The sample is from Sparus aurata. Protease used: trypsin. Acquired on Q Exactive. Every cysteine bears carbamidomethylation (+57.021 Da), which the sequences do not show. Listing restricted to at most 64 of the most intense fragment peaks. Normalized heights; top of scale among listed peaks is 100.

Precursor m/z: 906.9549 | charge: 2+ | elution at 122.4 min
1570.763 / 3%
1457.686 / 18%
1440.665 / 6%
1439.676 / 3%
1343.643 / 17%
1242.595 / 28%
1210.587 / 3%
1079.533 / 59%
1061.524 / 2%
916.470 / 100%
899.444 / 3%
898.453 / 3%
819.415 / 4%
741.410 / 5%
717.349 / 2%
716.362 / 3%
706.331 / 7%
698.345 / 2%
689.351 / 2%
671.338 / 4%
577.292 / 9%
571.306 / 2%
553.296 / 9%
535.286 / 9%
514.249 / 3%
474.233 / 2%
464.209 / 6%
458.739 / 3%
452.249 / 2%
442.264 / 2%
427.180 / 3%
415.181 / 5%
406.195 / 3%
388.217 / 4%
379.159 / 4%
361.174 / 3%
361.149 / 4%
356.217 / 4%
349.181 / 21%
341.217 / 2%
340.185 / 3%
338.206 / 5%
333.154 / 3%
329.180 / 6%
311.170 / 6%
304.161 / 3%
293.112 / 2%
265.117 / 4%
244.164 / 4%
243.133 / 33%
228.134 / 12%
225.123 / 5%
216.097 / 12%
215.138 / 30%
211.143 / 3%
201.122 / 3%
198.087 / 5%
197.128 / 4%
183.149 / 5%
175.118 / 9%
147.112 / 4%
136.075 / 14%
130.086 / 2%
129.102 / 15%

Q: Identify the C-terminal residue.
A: Arginine (R)

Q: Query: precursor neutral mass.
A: A neutral mass of 1811.895 Da follows from (m/z − 1.00728) × 2.

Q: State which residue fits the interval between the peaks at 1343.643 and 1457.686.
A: The interval measures 114.043 and matches asparagine (N), residue mass 114.043.

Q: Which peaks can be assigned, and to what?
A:
m/z 916.470: y8
m/z 1079.533: y9
m/z 243.133: b2
m/z 215.138: a2
m/z 1242.595: y10
m/z 349.181: y3
m/z 1457.686: y12
m/z 1343.643: y11
m/z 136.075: immonium Y
m/z 228.134: internal LN
m/z 216.097: internal NT
m/z 175.118: y1
m/z 553.296: b5-H2O
m/z 577.292: y5
m/z 706.331: y6
m/z 464.209: y4
m/z 1440.665: y12-NH3
m/z 311.170: internal LNT-H2O
m/z 329.180: internal LNT
m/z 225.123: b2-H2O
m/z 198.087: internal NT-H2O
m/z 183.149: internal PI-CO
m/z 338.206: b3-H2O
m/z 819.415: y7
m/z 379.159: internal NTY
m/z 265.117: internal TY
m/z 356.217: b3
m/z 361.149: internal NTY-H2O
m/z 458.739: y8++
m/z 899.444: y8-NH3
m/z 340.185: internal PIE
m/z 716.362: b6-H2O
m/z 1439.676: y12-H2O
m/z 1570.763: y13
m/z 211.143: internal PI
m/z 452.249: b4-H2O
m/z 571.306: b5
m/z 442.264: internal LLNT
m/z 717.349: b6-NH3
m/z 1061.524: y9-H2O
m/z 341.217: internal LLN

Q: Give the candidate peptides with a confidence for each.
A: ELLNTYYPIEIDSSR - 0.99

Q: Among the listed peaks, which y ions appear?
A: y1, y3, y4, y5, y6, y7, y8, y9, y10, y11, y12 and y13.

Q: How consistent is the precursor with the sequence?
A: From the calculated m/z, 906.9543, an error of +0.6 ppm follows.